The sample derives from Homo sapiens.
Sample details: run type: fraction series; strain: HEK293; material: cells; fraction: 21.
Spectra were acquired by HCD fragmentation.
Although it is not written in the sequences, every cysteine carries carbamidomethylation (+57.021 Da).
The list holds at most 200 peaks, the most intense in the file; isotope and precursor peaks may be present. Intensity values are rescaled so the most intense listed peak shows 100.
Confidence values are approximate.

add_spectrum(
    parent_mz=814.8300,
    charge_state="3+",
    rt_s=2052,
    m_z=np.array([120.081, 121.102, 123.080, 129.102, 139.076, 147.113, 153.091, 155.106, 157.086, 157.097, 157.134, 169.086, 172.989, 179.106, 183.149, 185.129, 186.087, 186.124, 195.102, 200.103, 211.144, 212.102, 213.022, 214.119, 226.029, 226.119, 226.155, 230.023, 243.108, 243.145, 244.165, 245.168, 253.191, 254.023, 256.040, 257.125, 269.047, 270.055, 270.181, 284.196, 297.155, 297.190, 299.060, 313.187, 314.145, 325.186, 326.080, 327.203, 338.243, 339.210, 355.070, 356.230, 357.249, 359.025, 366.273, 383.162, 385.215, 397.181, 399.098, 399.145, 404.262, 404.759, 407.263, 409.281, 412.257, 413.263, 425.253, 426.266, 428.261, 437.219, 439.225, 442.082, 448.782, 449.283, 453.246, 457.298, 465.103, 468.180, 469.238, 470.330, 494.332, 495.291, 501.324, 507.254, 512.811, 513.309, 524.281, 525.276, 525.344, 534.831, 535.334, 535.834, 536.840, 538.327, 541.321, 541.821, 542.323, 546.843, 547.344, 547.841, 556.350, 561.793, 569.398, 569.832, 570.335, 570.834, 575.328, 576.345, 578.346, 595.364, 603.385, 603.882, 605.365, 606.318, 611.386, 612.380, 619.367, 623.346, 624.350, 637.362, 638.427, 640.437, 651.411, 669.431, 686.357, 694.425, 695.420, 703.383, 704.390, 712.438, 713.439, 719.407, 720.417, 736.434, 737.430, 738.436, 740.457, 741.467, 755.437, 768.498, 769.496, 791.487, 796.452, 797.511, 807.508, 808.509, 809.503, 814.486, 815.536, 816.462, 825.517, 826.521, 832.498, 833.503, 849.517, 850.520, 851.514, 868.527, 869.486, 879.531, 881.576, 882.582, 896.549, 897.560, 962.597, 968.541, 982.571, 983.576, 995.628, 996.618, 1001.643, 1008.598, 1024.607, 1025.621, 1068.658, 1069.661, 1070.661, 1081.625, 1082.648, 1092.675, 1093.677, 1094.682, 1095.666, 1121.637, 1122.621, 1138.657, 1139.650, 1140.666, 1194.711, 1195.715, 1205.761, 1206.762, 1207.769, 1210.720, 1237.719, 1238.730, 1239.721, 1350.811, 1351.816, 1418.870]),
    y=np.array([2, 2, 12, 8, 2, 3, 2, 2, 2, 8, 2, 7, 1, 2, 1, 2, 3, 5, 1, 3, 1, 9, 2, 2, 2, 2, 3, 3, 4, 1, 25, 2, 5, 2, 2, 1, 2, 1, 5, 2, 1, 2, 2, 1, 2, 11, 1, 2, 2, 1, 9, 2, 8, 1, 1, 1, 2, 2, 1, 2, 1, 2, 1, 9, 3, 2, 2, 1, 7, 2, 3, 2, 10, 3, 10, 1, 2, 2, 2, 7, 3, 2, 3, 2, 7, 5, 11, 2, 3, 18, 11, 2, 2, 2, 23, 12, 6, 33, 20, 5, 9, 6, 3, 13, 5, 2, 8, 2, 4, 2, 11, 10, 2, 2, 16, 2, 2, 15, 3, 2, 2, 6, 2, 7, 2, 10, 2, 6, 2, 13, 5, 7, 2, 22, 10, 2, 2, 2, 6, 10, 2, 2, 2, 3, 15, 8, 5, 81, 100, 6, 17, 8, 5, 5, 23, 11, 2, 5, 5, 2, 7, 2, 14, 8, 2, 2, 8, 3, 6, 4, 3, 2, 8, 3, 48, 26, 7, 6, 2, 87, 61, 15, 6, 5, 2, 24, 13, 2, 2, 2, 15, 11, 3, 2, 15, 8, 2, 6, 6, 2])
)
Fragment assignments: 129.102 y_1-H2O, 147.113 y_1, 157.097 internal GV, 157.134 internal IA-CO, 183.149 internal LP-CO, 185.129 internal IA, 186.087 internal QG, 200.103 internal AQ, 211.144 internal LP, 212.102 internal PN, 214.119 internal GGV, 226.155 y_2-H2O, 243.108 internal QGG, 244.165 y_2, 245.168 y_2 M+1, 257.125 internal AQG, 270.181 internal GVL, 284.196 internal LLG, 297.190 b_6-H2O 2+, 313.187 internal IAQ, 314.145 internal AQGG, 325.186 internal LPN, 327.203 internal LGGV, 357.249 y_3, 404.262 b_8-H2O 2+, 412.257 internal IQAV, 448.782 b_9 2+, 449.283 b_9 2+ M+1, 453.246 internal PNIQ, 470.330 y_4, 495.291 b_5-NH3, 512.811 b_10 2+, 513.309 b_10 2+ M+1, 524.281 internal PNIQA, 538.327 y_10-NH3 2+, 541.321 b_11 2+, 541.821 b_11 2+ M+1, 542.323 b_11 2+ M+2, 546.843 y_10 2+, 547.344 y_10 2+ M+1, 547.841 y_10 2+ M+2, 569.398 y_5, 569.832 b_12 2+, 570.335 b_12 2+ M+1, 570.834 b_12 2+ M+2, 603.385 y_11 2+, 603.882 y_11 2+ M+1, 611.386 b_6, 619.367 b_13 2+, 623.346 internal PNIQAV, 624.350 internal PNIQAV M+1, 640.437 y_6, 694.425 b_7-H2O, 712.438 b_7, 713.439 b_7 M+1, 768.498 y_7, 769.496 y_7 M+1, 807.508 b_8-H2O, 808.509 b_8-H2O M+1, 825.517 b_8, 826.521 b_8 M+1, 879.531 b_9-NH3, 881.576 y_8, 882.582 y_8 M+1, 896.549 b_9, 897.560 b_9 M+1, 995.628 y_9, 996.618 a_10, 1024.607 b_10, 1081.625 b_11, 1092.675 y_10, 1093.677 y_10 M+1, 1094.682 y_10 M+2, 1121.637 b_12-NH3, 1138.657 b_12, 1139.650 b_12 M+1, 1205.761 y_11, 1206.762 y_11 M+1, 1207.769 y_11 M+2, 1237.719 b_13, 1238.730 b_13 M+1, 1350.811 b_14, 1351.816 b_14 M+1, 1418.870 y_14
Leading candidate: [+43.0058]-KLLGGVTIAQGGVLPNIQAVLLPK
Match probability: 99%
Elemental formula: C112H196N30O30
Calculated mass: 2441.4734 Da
Mass error: -2.1 ppm
Explained intensity: 54%